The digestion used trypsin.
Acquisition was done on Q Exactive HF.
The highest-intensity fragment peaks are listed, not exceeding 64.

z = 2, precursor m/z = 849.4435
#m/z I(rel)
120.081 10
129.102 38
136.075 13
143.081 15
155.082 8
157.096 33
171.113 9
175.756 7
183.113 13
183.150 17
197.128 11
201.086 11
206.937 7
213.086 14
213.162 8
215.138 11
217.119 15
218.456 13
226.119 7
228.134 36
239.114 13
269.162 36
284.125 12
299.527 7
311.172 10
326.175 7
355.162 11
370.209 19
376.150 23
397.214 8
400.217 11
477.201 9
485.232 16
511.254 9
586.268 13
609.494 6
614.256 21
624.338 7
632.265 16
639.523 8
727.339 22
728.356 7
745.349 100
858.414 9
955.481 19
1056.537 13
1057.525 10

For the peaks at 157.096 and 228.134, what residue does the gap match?
It works out to 71.038, which fits alanine (A) (residue mass 71.037).

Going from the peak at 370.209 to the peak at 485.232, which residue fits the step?
Observed difference: 115.023. Matching residue: aspartate (D). Residue mass: 115.027.

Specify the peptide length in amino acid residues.
A total of 16 residues.

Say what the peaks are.
a2 129.10, immonium Y 136.08, int(AA) 143.08, b2 157.10, int(VA) 171.11, int(TI-H2O) 197.13, int(AE) 201.09, int(TI) 215.14, b3 228.13, int(TH) 239.11, y2 269.16, y3 370.21, int(PYD) 376.15, int(PYDT) 477.20, y4 485.23, b6-H2O 511.25, int(PYDTH) 614.26, b7-H2O 624.34, y6-H2O 727.34, y6 745.35, y8 955.48, y9 1056.54

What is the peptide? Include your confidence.
GVAAETITPIPYDTHI
Match probability: 0.99

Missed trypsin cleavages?
Zero.

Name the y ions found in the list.
y2, y3, y4, y6, y8 and y9.